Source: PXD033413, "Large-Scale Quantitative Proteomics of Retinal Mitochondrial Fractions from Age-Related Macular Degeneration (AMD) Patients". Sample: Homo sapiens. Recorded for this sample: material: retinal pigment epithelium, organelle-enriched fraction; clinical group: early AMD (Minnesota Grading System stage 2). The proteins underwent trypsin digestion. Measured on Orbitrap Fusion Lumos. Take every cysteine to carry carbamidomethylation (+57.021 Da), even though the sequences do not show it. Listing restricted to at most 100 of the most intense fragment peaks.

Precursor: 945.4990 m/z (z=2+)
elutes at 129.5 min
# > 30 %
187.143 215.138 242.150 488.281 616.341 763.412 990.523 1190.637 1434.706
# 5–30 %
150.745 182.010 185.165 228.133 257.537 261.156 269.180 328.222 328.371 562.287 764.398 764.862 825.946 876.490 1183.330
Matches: {"TLLQDESLNIFQNLNK": 0.99}
Modifications: none; Molecular formula: C83H136N22O28; Calculated mass: 1888.9894 Da; Cleavages seen: 10 of 15; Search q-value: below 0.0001; Residues whose order the peaks leave open: T1-L2, D5-E6, S7-L8, N13-L14, N15-K16
Ion assignments: 187.14 -> a2+, 215.14 -> b2+, 763.41 -> y6+, 1434.71 -> y12+, 488.28 -> y4+, 1190.64 -> y10+, 616.34 -> y5+, 242.15 -> int LQ, 990.52 -> y8+, 876.49 -> y7+, 261.16 -> y2+, 228.13 -> int LN, 328.22 -> b3+